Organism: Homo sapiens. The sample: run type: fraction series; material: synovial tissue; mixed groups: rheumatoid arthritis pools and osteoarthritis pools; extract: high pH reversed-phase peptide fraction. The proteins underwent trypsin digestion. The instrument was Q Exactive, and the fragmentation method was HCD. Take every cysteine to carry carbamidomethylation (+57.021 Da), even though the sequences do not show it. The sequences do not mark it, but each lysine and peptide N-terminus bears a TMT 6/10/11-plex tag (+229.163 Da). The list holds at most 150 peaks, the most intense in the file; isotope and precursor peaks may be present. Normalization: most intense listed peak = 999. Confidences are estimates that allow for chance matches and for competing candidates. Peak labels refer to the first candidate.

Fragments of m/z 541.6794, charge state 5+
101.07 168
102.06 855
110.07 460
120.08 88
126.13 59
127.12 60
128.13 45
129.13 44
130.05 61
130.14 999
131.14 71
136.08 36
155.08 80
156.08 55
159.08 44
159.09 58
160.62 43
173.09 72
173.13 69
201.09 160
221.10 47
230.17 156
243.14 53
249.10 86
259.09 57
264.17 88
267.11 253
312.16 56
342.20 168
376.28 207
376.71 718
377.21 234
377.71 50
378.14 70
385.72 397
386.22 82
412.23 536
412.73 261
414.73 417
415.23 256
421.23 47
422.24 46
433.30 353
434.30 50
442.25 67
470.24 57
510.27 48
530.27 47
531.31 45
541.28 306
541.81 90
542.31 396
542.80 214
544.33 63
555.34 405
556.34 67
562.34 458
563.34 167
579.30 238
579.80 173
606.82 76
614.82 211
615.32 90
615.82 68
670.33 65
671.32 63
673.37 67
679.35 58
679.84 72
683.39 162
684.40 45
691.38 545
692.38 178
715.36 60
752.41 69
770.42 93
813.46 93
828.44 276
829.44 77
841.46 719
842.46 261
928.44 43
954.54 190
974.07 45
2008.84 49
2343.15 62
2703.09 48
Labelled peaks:
130.14,reporter ion
102.06,immonium E
841.46,b6-CH4SO+
691.38,y4+
110.07,immonium H
562.34,y3+
414.73,y5++
555.34,b3-CH4SO+
433.30,y2+
828.44,y5+
842.46,b6-CH4SO+ iso1
415.23,y5++ iso1
579.30,y8++
614.82,y9++
376.28,y1+
692.38,y4+ iso1
579.80,y8++ iso1
101.07,immonium Q
563.34,y3+ iso1
683.39,b4-CH4SO+
230.17,cleaved tag
770.42,b5-CH4SO+
615.32,y9++ iso1
131.14,reporter ion
615.82,y9++ iso2
442.25,b2-CH4SO+
556.34,b3-CH4SO+ iso1
673.37,y4-H2O+
670.33,y10-H2O++
544.33,y3-H2O+
127.12,reporter ion
126.13,reporter ion
679.35,y10++
470.24,y6-H2O++
434.30,y2+ iso1
128.13,reporter ion
129.13,reporter ion
What it could be:
- M(+15.99)ELQSALEEAEASLEHEEGK, very likely
Chemical formula: C108[13C]8H188N26[15N]2O43S | Mass error: +10.8 ppm | Matched intensity: 59% | Source protein: Myosin-7 (MYH7, P12883) | Taxon: Homo sapiens | Measured neutral mass: 2703.361 Da | Stretches of unproven order: M1-A10, S13-E15